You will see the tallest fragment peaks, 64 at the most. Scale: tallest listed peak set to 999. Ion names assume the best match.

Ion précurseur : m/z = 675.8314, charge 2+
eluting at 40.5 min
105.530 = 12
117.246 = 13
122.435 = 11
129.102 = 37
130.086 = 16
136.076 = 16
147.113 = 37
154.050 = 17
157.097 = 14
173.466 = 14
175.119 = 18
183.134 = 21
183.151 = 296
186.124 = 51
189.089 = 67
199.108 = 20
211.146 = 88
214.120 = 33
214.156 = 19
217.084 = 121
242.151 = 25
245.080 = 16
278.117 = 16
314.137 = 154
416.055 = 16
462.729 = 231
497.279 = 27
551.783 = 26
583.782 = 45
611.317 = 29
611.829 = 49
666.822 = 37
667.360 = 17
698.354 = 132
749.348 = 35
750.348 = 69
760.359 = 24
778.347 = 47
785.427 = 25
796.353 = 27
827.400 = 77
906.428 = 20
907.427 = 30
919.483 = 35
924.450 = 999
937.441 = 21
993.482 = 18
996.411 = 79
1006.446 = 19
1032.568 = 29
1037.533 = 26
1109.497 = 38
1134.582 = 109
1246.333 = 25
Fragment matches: 129.102 (y1-H2O) | 130.086 (y1-NH3) | 147.113 (y1) | 183.151 (internal-PI-CO) | 189.089 (a2) | 211.146 (internal-PI) | 217.084 (b2) | 314.137 (b3) | 462.729 (y9^2) | 497.279 (y5) | 611.317 (y6) | 666.822 (p-H2O^2) | 698.354 (y7) | 827.400 (y8) | 906.428 (y9-H2O) | 907.427 (y9-NH3) | 924.450 (y9) | 1037.533 (y10) | 1134.582 (y11)
Peptide call: SEPIPESND[-18.0106]GPVK
Probability: 0.85
Other possibilities: something else [0.15]
Cleavages seen: 8 of 12
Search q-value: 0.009
Protein match: Protein disulfide-isomerase A3 (PDIA3, P30101)
Species: Homo sapiens
Observed mass: 1349.648 Da
Order taken from the database: S1-E2, D9-V12

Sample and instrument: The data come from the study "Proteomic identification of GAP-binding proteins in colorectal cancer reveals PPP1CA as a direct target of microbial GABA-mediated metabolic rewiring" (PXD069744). The sample originates from Homo sapiens. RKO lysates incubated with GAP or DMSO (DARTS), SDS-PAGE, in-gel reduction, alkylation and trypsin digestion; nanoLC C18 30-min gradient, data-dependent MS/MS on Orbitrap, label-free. The sample was digested using trypsin. Measured on Orbitrap Fusion Lumos (HCD).